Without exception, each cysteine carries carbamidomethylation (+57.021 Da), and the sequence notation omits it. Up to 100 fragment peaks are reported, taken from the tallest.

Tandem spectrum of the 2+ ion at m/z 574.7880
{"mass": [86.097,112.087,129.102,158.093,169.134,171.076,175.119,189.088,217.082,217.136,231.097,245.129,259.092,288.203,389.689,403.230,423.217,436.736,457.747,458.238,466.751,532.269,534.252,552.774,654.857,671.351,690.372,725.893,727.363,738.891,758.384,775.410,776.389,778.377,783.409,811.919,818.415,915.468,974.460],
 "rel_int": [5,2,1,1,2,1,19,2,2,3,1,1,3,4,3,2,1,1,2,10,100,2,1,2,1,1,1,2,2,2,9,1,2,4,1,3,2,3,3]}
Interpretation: TDPFRELDR
Estimated probability: 0.95
Other candidates: none in contention
PTMs: none; Theoretical neutral mass: 1147.5622 Da; Bond coverage: 4 of 8; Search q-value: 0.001; Protein: Molecular chaperone Hsp18 (Small heat shock protein) (Hsp18, Q0RIJ5); Location: 5-13
Matched peaks: y7++ 466.751, y1 175.119, y7-NH3++ 458.238, internal-PFRELD 758.384, imm. L/I 86.097, internal-PF-CO 217.136, b8 974.460, y7-NH3 915.468, y7-H2O++ 457.747, y6-NH3 818.415, y3 403.230, a2 189.088, b2 217.082, imm. R-NH3 112.087, y4 532.269, y5-NH3 671.351, internal-PF 245.129, y1-NH3 158.093

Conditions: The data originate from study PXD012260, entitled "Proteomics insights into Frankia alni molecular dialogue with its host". Organism(s): Frankia alni ACN14a. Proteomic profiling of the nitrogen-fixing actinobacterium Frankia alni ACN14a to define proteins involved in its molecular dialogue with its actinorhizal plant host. Conditions of this sample: strain: ACN14a. The digestion used trypsin. The mass spectrometer used for acquisition was Q Exactive.